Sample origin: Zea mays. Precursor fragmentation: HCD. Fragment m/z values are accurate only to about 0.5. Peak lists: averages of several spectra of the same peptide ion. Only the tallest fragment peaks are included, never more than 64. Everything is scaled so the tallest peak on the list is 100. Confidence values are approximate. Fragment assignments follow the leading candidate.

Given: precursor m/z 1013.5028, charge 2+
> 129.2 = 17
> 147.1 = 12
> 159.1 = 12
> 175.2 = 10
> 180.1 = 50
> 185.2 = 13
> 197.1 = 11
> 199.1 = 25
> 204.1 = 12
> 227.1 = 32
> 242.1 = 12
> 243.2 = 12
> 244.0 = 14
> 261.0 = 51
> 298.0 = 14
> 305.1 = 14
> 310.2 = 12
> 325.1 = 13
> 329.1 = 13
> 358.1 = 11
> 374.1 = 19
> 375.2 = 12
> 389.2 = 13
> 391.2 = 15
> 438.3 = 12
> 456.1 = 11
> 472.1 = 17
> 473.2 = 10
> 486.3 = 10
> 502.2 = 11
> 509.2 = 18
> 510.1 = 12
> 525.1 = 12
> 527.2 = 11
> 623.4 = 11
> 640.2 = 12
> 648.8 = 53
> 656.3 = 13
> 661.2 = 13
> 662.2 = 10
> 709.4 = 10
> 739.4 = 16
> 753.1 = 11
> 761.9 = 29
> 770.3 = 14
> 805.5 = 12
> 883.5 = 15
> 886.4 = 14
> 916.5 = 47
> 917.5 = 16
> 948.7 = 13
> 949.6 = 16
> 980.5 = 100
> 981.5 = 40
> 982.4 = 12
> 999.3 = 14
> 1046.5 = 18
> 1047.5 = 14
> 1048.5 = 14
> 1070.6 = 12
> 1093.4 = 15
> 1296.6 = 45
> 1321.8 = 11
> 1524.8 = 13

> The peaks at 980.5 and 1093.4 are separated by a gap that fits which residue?
The observed gap, 112.9, agrees with the residue mass of leucine or isoleucine (L/I), 113.1.

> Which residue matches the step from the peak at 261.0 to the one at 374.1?
The gap comes to 113.1. The residue that fits is leucine or isoleucine (L/I), residue mass 113.1.

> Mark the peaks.
y1-H2O: 129.2
y1: 147.1
y2: 204.1
b2-H2O: 243.2
b2: 261.0
y3: 305.1
b3: 374.1
b4: 502.2
y5: 509.2
y6: 656.3
y7: 770.3
b7: 805.5
y8 or y16++: 883.5
b8-NH3: 916.5
b8-NH3 iso1: 917.5
y9: 980.5
y9 iso1: 981.5
b9: 1046.5
b9 iso1: 1047.5
y10: 1093.4
y14: 1524.8

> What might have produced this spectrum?
LM(ox)LQSTDQLPINM(ox)GFTGK [firm]

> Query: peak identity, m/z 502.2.
The ion b4 gives the peak at m/z 502.2; it corresponds to the first 4 residues (LMLQ), charge 1+.